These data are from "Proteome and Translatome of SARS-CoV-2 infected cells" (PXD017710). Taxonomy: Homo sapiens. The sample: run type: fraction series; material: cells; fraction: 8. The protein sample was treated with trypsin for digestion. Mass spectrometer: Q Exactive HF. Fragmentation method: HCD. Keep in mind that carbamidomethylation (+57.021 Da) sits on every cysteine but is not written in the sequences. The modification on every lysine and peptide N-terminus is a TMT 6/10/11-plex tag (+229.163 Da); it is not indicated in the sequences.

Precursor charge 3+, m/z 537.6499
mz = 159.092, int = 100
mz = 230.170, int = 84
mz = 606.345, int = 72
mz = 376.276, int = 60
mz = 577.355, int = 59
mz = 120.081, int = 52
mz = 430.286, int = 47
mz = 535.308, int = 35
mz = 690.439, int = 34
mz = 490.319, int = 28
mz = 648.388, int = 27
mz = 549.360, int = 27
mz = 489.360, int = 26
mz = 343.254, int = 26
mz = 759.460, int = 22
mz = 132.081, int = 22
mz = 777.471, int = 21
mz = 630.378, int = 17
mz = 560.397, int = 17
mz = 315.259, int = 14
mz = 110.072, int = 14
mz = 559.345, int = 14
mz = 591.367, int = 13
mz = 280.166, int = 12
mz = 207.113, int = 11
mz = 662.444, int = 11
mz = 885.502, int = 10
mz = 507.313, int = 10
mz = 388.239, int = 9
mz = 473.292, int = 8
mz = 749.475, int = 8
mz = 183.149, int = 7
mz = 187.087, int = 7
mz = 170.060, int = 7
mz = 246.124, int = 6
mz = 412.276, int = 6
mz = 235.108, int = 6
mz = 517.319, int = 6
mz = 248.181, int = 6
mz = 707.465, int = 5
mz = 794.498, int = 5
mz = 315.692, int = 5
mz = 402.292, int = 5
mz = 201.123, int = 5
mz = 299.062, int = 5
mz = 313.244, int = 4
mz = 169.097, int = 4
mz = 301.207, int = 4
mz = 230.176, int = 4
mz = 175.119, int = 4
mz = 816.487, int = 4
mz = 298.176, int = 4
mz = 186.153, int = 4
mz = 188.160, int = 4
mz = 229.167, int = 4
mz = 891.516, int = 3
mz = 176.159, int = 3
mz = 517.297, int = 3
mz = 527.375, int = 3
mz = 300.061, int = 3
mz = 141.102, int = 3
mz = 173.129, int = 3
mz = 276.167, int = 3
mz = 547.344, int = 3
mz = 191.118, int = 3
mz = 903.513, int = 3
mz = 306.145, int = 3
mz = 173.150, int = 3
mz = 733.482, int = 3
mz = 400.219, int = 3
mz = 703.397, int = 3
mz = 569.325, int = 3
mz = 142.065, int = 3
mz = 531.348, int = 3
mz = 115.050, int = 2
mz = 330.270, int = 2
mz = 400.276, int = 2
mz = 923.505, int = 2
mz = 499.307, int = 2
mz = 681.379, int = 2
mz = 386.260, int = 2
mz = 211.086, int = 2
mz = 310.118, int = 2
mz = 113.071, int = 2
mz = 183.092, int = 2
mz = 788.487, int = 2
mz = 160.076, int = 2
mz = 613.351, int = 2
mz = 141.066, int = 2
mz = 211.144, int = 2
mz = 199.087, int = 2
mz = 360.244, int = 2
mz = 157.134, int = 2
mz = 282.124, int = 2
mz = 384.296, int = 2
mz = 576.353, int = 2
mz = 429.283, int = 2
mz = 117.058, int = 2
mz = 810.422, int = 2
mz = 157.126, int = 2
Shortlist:
#1 LSFLSWGTNK, probability 99%
Molecular formula: C70[13C]8H121N15[15N]2O19; Monoisotopic mass: 1609.9234 Da; Precursor mass error: +2.8 ppm; Share of listed intensity explained: 62%; Bond coverage: 9 of 9; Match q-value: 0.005; Precursor neutral mass: 1609.928 Da; Stretches of unproven order: none
What each peak is: 120.081 -> immonium F | 159.092 -> immonium W | 173.129 -> int. LS-28 | 201.123 -> int. LS | 207.113 -> int. SF-28 | 230.170 -> cleaved tag | 235.108 -> int. SF | 315.259 -> a1 | 315.692 -> y4-18^2 | 343.254 -> b1 | 376.276 -> y1 | 402.292 -> a2 | 412.276 -> b2-18 | 430.286 -> b2 | 473.292 -> y2-17 | 490.319 -> y2 | 549.360 -> a3 | 559.345 -> b3-18 | 577.355 -> b3 | 591.367 -> y3 | 630.378 -> y4-18 | 648.388 -> y4 | 662.444 -> a4 | 690.439 -> b4 | 749.475 -> a5 | 759.460 -> b5-18 | 777.471 -> b5
Further peaks fit a co-eluting peptide: ASFAPISFAIK, 3+, precursor 537.33. Ions: 388.239 -> b2 | 489.360 -> y2 | 535.308 -> b3 | 560.397 -> y3 | 606.345 -> b4 | 703.397 -> b5 | 707.465 -> y4 | 794.498 -> y5 | 816.487 -> b6 | 903.513 -> b7